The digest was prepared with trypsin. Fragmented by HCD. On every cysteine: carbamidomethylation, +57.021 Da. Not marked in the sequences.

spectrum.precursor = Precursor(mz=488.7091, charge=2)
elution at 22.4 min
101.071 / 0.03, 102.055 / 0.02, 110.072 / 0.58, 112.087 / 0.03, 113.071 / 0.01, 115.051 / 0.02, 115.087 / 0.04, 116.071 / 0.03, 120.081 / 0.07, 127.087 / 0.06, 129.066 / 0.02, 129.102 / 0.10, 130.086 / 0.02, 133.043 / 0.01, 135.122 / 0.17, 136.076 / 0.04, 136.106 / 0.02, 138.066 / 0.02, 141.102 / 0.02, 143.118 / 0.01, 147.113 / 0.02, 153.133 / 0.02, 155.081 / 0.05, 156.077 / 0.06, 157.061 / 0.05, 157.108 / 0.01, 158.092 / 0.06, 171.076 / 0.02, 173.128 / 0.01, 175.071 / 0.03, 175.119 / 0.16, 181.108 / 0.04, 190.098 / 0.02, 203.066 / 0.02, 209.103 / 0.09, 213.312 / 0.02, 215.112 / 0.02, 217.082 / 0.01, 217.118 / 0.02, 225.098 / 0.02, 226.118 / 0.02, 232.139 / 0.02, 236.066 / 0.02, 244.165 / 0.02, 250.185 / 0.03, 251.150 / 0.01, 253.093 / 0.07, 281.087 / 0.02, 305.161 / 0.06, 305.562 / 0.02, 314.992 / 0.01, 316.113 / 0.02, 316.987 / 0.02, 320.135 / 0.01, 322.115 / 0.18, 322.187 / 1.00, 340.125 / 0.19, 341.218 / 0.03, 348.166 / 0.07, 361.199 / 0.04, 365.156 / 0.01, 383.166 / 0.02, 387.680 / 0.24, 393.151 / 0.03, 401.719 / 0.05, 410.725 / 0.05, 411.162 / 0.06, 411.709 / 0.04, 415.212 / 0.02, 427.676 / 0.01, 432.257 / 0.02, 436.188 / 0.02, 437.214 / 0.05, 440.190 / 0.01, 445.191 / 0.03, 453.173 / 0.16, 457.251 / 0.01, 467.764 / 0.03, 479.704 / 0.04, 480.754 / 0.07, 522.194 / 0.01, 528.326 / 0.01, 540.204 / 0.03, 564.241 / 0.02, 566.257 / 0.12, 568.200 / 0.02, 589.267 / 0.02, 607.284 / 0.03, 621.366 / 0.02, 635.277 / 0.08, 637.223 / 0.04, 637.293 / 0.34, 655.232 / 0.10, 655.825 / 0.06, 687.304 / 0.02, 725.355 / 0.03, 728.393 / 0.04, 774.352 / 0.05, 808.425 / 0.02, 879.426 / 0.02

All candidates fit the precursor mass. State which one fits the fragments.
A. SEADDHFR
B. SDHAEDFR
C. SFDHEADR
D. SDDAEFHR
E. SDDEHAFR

B; SDHAEDFR.

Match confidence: 99%
Labelled peaks: 322.187 y2 | 110.072 imm(H) | 637.293 y5 | 387.680 y6 2+ | 340.125 b3 | 322.115 b3-H2O | 453.173 internal DHAE | 175.119 y1 | 566.257 y4 | 655.232 b6 | 209.103 internal HA | 120.081 imm(F) | 253.093 internal DH | 158.092 y1-NH3 | 305.161 y2-NH3 | 411.162 b4 | 437.214 y3 | 774.352 y6 | 479.704 prec-H2O 2+ | 637.223 b6-H2O | 181.108 internal HA-CO | 112.087 imm(R-NH3) | 175.071 a2 | 445.191 y7 2+ | 540.204 b5 | 393.151 b4-H2O | 383.166 a4 | 203.066 b2 | 102.055 imm(E) | 316.113 internal AED | 225.098 internal DH-CO | 436.188 y7-H2O 2+ | 522.194 b5-H2O | 157.108 y1-H2O